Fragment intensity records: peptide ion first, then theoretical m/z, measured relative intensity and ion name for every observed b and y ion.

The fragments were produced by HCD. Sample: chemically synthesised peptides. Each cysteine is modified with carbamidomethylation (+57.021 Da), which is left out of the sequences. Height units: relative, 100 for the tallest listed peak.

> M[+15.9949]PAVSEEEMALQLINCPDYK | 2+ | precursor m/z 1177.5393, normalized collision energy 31
245.095  97 <b2>,
310.176  52 <y2>,
316.133  82 <b3>,
415.201  57 <b4>,
522.256  100 <y4>,
682.286  48 <y5>,
760.318  11 <b7>,
796.329  97 <y6>,
889.361  19 <b8>,
909.413  59 <y7>,
1022.498  46 <y8>,
1150.556  20 <y9>,
1263.640  42 <y10>,
1334.677  27 <y11>,
1465.718  26 <y12>,
1939.878  33 <y16>

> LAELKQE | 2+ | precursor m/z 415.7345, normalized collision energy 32
148.060  31 <y1>,
185.128  93 <b2>,
276.119  54 <y2>,
314.171  32 <b3>,
404.214  100 <y3>,
517.298  47 <y4>,
646.341  47 <y5>,
717.378  67 <y6>

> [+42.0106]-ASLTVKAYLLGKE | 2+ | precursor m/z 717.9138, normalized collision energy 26
148.060  8 <y1>,
201.087  11 <b2>,
276.155  51 <y2>,
314.171  32 <b3>,
333.177  100 <y3>,
415.219  44 <b4>,
446.261  41 <y4>,
461.274  6 <y8++>,
514.287  18 <b5>,
559.345  23 <y5>,
561.332  27 <y10++>,
617.874  16 <y11++>,
644.387  11 <b12++>,
661.390  32 <y12++>,
713.419  24 <b7>,
722.408  20 <y6>,
793.445  41 <y7>,
876.483  34 <b8>,
921.540  59 <y8>,
989.567  41 <b9>,
1020.609  38 <y9>,
1102.651  33 <b10>,
1121.656  44 <y10>,
1159.672  21 <b11>,
1287.767  4 <b12>

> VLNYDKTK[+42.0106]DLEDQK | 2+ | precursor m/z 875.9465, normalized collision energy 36
147.113  41 <y1>,
213.160  100 <b2>,
275.171  70 <y2>,
327.203  100 <b3>,
390.198  56 <y3>,
519.241  31 <y4>,
605.293  14 <b5>,
631.317  31 <y10++>,
632.325  51 <y5>,
747.352  39 <y6>,
769.870  10 <y12++>,
826.412  16 <y13++>,
834.436  12 <b7>,
917.457  36 <y7>,
1018.505  62 <y8>,
1119.568  14 <b9>,
1146.600  35 <y9>,
1261.627  38 <y10>,
1424.690  12 <y11>,
1538.733  12 <y12>

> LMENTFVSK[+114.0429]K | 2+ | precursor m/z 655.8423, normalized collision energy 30
147.113  10 <y1>,
245.132  53 <b2>,
374.174  16 <b3>,
389.251  19 <y2>,
469.259  2 <y7++>,
476.283  81 <y3>,
488.217  5 <b4>,
533.780  7 <y8++>,
575.351  60 <y4>,
589.265  7 <b5>,
599.300  18 <y9++>,
722.420  62 <y5>,
736.333  3 <b6>,
823.467  45 <y6>,
922.434  2 <b8>,
937.510  60 <y7>,
1066.553  100 <y8>,
1197.593  17 <y9>

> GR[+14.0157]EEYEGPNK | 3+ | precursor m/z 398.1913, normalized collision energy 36
147.113  8 <y1>,
179.608  6 <y3++>,
228.146  12 <b2>,
261.156  15 <y2>,
357.188  23 <b3>,
358.208  19 <y3>,
415.230  55 <y4>,
486.231  100 <b4>,
544.273  11 <y5>,
649.294  18 <b5>,
707.336  1 <y6>,
778.337  1 <b6>

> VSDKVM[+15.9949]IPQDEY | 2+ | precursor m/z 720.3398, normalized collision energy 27
182.081  13 <y1>,
187.108  5 <b2>,
302.135  1 <b3>,
311.124  3 <y2>,
395.212  1 <b7++>,
426.151  3 <y3>,
430.230  6 <b4>,
443.739  1 <b8++>,
507.768  2 <b9++>,
529.298  11 <b5>,
554.209  3 <y4>,
565.282  8 <b10++>,
629.803  5 <b11++>,
651.262  98 <y5>,
676.333  30 <b6>,
764.346  9 <y6>,
789.417  100 <b7>,
886.470  3 <b8>,
1014.529  12 <b9>,
1129.556  10 <b10>,
1253.572  4 <y10>,
1258.598  6 <b11>,
1340.604  3 <y11>

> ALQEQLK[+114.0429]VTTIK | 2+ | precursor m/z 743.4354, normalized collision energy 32
147.113  49 <y1>,
185.128  42 <b2>,
260.197  28 <y2>,
313.187  44 <b3>,
361.245  38 <y3>,
442.230  24 <b4>,
458.795  4 <y7++>,
462.292  84 <y4>,
561.361  73 <y5>,
570.288  16 <b5>,
651.375  13 <y10++>,
683.372  14 <b6>,
707.917  7 <y11++>,
803.499  100 <y6>,
916.583  81 <y7>,
925.510  10 <b7>,
1024.579  10 <b8>,
1044.641  63 <y8>,
1173.684  93 <y9>,
1301.742  26 <y10>

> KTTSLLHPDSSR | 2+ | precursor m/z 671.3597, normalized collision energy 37
175.119  14 <y1>,
230.150  6 <b2>,
262.151  4 <y2>,
349.183  59 <y3>,
349.664  7 <y6++>,
418.230  2 <b4>,
462.749  2 <y8++>,
464.210  10 <y4>,
497.272  2 <b9++>,
506.265  3 <y9++>,
531.314  4 <b5>,
556.788  7 <y10++>,
561.263  100 <y5>,
644.398  5 <b6>,
698.322  64 <y6>,
781.457  8 <b7>,
811.406  44 <y7>,
924.490  16 <y8>,
993.536  4 <b9>,
1011.522  24 <y9>,
1112.569  29 <y10>,
1213.617  20 <y11>

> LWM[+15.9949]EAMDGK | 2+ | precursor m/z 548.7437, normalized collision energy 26
147.113  8 <y1>,
204.134  15 <y2>,
300.171  37 <b2>,
319.161  5 <y3>,
399.162  5 <y7++>,
447.206  6 <b3>,
450.202  6 <y4>,
492.202  36 <y8++>,
521.239  11 <y5>,
576.249  1 <b4>,
647.286  4 <b5>,
650.281  24 <y6>,
797.317  100 <y7>,
893.353  4 <b7>,
983.396  15 <y8>

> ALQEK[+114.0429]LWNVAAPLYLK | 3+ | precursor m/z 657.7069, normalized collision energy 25
147.113  8 <y1>,
185.128  18 <b2>,
260.197  4 <y2>,
313.187  10 <b3>,
317.202  9 <y5++>,
352.721  3 <y6++>,
423.260  5 <y3>,
437.773  3 <y8++>,
442.230  6 <b4>,
492.269  5 <b7++>,
549.291  17 <b8++>,
598.825  16 <b9++>,
633.397  37 <y5>,
684.367  9 <b5>,
704.434  39 <y6>,
775.471  100 <y7>,
797.452  13 <b6>,
829.967  11 <y13++>,
874.540  19 <y8>,
893.996  20 <y14++>,
983.531  10 <b7>,
988.583  21 <y9>,
1097.574  8 <b8>,
1174.662  4 <y10>

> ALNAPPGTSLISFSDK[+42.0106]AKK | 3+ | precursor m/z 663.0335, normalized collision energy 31
147.113  2 <y1>,
185.128  6 <b2>,
275.208  2 <y2>,
299.171  11 <b3>,
370.208  4 <b4>,
516.350  2 <y4>,
631.377  1 <y5>,
712.393  1 <y13++>,
718.409  2 <y6>,
760.920  16 <y14++>,
809.446  100 <y15++>,
844.965  5 <y16++>,
865.478  2 <y7>,
901.986  2 <y17++>,
952.510  6 <y8>,
1065.594  3 <y9>,
1178.678  1 <y10>,
1265.710  2 <y11>,
1423.779  1 <y13>,
1520.832  4 <y14>

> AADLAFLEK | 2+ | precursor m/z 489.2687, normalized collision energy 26
143.081  47 <b2>,
147.113  4 <y1>,
258.108  37 <b3>,
276.155  7 <y2>,
360.718  2 <y6++>,
371.193  6 <b4>,
389.239  9 <y3>,
442.230  3 <b5>,
536.308  21 <y4>,
589.298  1 <b6>,
607.345  48 <y5>,
720.429  27 <y6>,
835.456  100 <y7>,
906.493  16 <y8>

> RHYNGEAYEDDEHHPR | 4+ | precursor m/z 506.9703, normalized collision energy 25
147.587  2 <b2++>,
175.119  3 <y1>,
205.119  3 <y3++>,
229.119  10 <b3++>,
272.172  21 <y2>,
273.648  9 <y4++>,
286.140  35 <b4++>,
294.167  21 <b2>,
314.651  21 <b5++>,
338.170  15 <y5++>,
379.172  59 <b6++>,
395.683  13 <y6++>,
399.836  15 <y9+++>,
409.231  15 <y3>,
414.691  36 <b7++>,
423.515  9 <y10+++>,
453.197  16 <y7++>,
457.231  11 <b3>,
517.718  36 <y8++>,
546.290  3 <y4>,
560.744  4 <b9++>,
571.274  7 <b4>,
577.905  3 <y14+++>,
599.250  66 <y9++>,
618.257  3 <b10++>,
628.295  9 <b5>,
634.768  100 <y10++>,
675.771  15 <b11++>,
699.289  5 <y11++>,
727.800  31 <y12++>,
757.338  15 <b6>,
784.822  12 <y13++>,
828.375  16 <b7>